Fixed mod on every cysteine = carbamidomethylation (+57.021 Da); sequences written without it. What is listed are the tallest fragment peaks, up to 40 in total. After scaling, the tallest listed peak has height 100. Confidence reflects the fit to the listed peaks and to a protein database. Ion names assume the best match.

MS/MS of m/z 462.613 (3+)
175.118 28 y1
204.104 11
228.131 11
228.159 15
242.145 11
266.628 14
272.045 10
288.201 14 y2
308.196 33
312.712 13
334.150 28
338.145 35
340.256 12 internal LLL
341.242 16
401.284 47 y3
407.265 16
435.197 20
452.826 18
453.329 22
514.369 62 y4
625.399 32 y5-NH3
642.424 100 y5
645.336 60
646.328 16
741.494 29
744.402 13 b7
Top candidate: MTTSPILQLLLR - confident, 99%
Monoisotopic mass: 1384.8112 Da | Intensity explained: 45% | Bond coverage: 5 of 11 | Protein: Gastric inhibitory polypeptide receptor (GIPR, P48546) | Protein's organism: Homo sapiens | Neutral mass: 1384.817 Da | Residues whose order the peaks leave open: M1-L7

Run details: Digestion enzyme: trypsin. Mass spectrometer Orbitrap Exploris 480, fragmentation HCD.